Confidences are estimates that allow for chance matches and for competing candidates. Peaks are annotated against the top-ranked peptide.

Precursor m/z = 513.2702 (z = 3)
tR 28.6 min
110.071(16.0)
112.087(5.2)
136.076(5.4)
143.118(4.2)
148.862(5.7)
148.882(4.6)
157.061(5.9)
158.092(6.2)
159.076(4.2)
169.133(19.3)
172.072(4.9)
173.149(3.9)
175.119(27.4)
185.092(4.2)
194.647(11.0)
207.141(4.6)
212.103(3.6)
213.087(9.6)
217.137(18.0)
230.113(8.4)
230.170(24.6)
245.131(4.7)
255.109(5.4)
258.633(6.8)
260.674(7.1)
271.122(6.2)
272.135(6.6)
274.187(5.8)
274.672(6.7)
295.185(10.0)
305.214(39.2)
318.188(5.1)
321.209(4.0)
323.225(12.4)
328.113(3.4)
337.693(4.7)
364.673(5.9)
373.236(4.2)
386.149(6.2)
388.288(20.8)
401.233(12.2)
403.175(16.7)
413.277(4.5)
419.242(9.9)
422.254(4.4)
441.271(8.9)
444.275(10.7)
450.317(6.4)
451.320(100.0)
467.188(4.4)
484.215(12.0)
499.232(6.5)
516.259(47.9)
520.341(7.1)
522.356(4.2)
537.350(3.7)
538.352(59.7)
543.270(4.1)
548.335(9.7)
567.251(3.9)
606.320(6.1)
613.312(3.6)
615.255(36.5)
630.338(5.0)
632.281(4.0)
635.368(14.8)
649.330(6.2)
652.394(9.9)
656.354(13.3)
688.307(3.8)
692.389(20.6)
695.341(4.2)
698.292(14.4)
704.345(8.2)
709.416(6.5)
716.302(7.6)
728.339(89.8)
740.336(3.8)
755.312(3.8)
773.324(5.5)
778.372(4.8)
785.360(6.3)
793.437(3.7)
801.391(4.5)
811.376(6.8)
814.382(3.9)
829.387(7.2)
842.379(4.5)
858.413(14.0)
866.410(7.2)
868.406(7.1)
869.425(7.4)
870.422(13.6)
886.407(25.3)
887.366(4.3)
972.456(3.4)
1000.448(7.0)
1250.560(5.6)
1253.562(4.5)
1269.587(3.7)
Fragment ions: y1 at 451.32, y2 at 538.35, y3 at 652.39, y4 at 709.42, b2 at 245.13, b3 at 401.23, b4 at 516.26, b4++ at 258.63, b5 at 613.31, b6 at 728.34, b6++ at 364.67, b7 at 829.39, b8 at 886.41, b9 at 1000.45, y2-H2O at 520.34, y2-H2O++ at 260.67, y3-NH3 at 635.37, y3-NH3++ at 318.19, y4-NH3 at 692.39, y5-NH3 at 793.44, y10-NH3++ at 704.35, b4-NH3 at 499.23, b7-H2O at 811.38, a2 at 217.14, a3 at 373.24, a7 at 801.39, a8 at 858.41, a9 at 972.46, internal TG at 159.08, internal GN at 172.07, internal DP-CO at 185.09, internal DP at 213.09, internal RD at 272.14, internal DPD at 328.11, internal MRD at 403.18, internal RDPD at 484.22, imm(R-NH3) at 112.09, cleaved tag at 305.21
Peptide candidates:
1) IMRDPDTGNSK(+304.21) - confident
PTMs: a TMTpro tag on K11; Calculated monoisotopic mass: 1536.7891 Da; Error: -0.2 ppm; Intensity explained: 55%; Source protein: Splicing factor 3B subunit 4 (Sf3b4, Q8QZY9); Protein's organism: Mus musculus; Observed mass: 1536.789 Da; Order not shown by the fragments: I1-M2

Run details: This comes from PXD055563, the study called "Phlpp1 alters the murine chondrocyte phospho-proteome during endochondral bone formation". The biological material was derived from Mus musculus. Conditions of this sample: material: chondrocytes; extract: total protein (unenriched); fraction: 05. Digestion: trypsin. Recorded on Orbitrap Fusion Lumos.